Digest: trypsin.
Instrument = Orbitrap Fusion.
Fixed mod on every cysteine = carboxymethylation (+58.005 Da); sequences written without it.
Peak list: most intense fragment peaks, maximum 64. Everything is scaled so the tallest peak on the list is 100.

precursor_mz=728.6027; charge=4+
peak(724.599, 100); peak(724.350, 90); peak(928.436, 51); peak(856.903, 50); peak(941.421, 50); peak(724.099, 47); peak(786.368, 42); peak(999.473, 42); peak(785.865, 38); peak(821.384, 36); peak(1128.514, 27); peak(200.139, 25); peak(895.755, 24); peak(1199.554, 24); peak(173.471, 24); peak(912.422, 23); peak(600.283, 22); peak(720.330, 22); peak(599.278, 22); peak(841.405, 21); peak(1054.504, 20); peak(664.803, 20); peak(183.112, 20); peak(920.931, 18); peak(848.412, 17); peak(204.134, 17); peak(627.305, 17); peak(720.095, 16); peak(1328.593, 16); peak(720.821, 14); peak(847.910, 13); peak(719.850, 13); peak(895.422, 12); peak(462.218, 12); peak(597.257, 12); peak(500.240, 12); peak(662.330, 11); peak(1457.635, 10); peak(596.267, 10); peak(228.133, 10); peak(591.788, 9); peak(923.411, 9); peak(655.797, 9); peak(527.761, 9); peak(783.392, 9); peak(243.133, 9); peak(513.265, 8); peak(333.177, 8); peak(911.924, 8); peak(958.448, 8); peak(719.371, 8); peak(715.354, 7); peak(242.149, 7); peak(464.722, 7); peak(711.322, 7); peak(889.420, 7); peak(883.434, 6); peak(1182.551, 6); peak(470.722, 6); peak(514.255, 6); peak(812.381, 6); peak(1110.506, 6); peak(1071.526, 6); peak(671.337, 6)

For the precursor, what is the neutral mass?
A neutral mass of 2910.382 Da follows from (m/z − 1.00728) × 4.

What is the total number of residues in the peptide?
Residue count: 26.

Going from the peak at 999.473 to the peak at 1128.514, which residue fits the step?
The gap amounts to 129.041; the matching residue is glutamate (E) at residue mass 129.043.

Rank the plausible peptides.
  QVEQEKSEIQAALEEAEASLEHEEGK, 99%

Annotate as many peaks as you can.
204.134 (y(2)); 333.177 (y(3)); 462.218 (y(4)); 599.278 (y(5)); 841.405 (y(7)); 928.436 (y(8)); 464.722 (y(8)^2); 999.473 (y(9)); 500.240 (y(9)^2); 1128.514 (y(10)); 1199.554 (y(11)); 600.283 (y(11)^2); 1328.593 (y(12)); 664.803 (y(12)^2); 1457.635 (y(13)); 785.865 (y(14)^2); 821.384 (y(15)^2); 856.903 (y(16)^2); 920.931 (y(17)^2); 895.422 (y(24)^3); 228.133 (b(2)); 958.448 (b(8)); 1071.526 (b(9)); 671.337 (b(12)^2); 1110.506 (y(10)-H2O); 655.797 (y(12)-H2O^2); 911.924 (y(17)-H2O^2); 912.422 (y(17)-NH3^2); 596.267 (b(5)-H2O); 597.257 (b(5)-NH3); 812.381 (b(7)-NH3); 941.421 (b(8)-NH3); 470.722 (b(8)-H2O^2); 1054.504 (b(9)-NH3); 527.761 (b(9)-NH3^2); 591.788 (b(10)-NH3^2); 627.305 (b(11)-NH3^2); 662.330 (b(12)-H2O^2); 719.371 (b(13)-NH3^2); 783.392 (b(14)-H2O^2); 847.910 (b(15)-H2O^2); 848.412 (b(15)-NH3^2); 883.434 (b(16)-H2O^2); 200.139 (a(2)); 724.099 (precursor-H2O^4); 724.350 (precursor-NH3^4); 242.149 (internal-IQ); 243.133 (internal-EI); 724.599 (precursor-NH3^4 13C); 786.368 (y(14)^2 13C); 895.755 (y(24)^3 13C)

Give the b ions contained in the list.
b2, b8, b9 and b12.

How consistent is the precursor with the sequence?
Expected m/z 728.6005; deviation +3.0 ppm.

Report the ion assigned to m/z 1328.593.
The ion at m/z 1328.593 is y(12), corresponding to the last 12 residues (EAEASLEHEEGK), charge 1+.